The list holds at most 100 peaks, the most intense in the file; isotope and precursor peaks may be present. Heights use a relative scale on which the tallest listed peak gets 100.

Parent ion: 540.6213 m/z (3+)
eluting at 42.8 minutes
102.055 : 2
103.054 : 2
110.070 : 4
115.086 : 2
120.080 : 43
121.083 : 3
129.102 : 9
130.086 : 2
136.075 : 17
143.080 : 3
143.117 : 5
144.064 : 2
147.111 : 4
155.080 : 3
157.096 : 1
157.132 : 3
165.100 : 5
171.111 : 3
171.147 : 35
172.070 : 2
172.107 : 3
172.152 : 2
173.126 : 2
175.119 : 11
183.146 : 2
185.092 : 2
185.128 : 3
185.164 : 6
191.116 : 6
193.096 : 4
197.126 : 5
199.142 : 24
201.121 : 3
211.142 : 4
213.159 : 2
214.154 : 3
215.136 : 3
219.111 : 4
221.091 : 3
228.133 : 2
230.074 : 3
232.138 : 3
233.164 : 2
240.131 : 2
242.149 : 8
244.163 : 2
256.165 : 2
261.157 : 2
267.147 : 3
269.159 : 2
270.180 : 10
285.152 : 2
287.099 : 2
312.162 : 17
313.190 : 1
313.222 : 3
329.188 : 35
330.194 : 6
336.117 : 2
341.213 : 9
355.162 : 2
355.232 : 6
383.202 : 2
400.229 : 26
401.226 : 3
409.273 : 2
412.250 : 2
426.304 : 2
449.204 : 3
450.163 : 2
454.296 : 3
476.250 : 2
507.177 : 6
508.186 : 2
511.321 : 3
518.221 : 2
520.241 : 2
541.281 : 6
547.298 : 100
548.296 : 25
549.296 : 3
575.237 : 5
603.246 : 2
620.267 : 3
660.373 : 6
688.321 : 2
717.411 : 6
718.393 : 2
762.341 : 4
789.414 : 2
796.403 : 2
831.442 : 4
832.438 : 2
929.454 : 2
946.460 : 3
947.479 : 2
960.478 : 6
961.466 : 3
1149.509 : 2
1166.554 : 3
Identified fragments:
547.298 → y5+
120.080 → imm(F)
171.147 → a2+
329.188 → y3+
400.229 → y4+
199.142 → b2+
312.162 → y3-NH3+
136.075 → imm(Y)
175.119 → y1+
270.180 → b3+
341.213 → b4+
242.149 → internal VAA
191.116 → internal FA-CO
960.478 → b10+
717.411 → y7+
355.232 → internal VAAL
330.194 → y3+ M+1
660.373 → y6+
165.100 → y3++
143.117 → internal VA-CO
831.442 → y8+
219.111 → internal FA
193.096 → internal GY-CO
454.296 → b5+
171.111 → internal VA
221.091 → internal GY
946.460 → y9+
155.080 → internal PG
511.321 → b6+
121.083 → imm(F) M+1
232.138 → y2+
157.132 → internal AL-CO
1166.554 → y11+
449.204 → internal LGYD
185.128 → internal AL
143.080 → internal AA
313.222 → a4+
230.074 → internal DN
172.152 → a2+ M+1
172.070 → internal NG
256.165 → internal AAL
261.157 → internal IF
233.164 → internal IF-CO
383.202 → y4-NH3+
115.086 → internal AA-CO
789.414 → b8+
336.117 → internal GYD
287.099 → internal DNG
426.304 → a5+
929.454 → y9-NH3+
450.163 → internal GYDN
285.152 → internal NGI
1149.509 → y11-NH3+
Peptide candidates: {"VVAALGYDNGIFAPGR": "confident"}
Mods: none; Precursor mass error: -2.9 ppm; Intensity explained: 75%; Order taken from the database: none

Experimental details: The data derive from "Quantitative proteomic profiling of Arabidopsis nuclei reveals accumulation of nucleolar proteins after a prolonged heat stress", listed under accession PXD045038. The sample was prepared from Arabidopsis thaliana. Experimental condition: strain: Col-0; material: seedling nuclei; time: 15-day-old seedlings; medium: MS medium with 1% sucrose; extract: nuclear protein extract. The enzyme used for digestion was trypsin. The instrument used was Q Exactive Plus.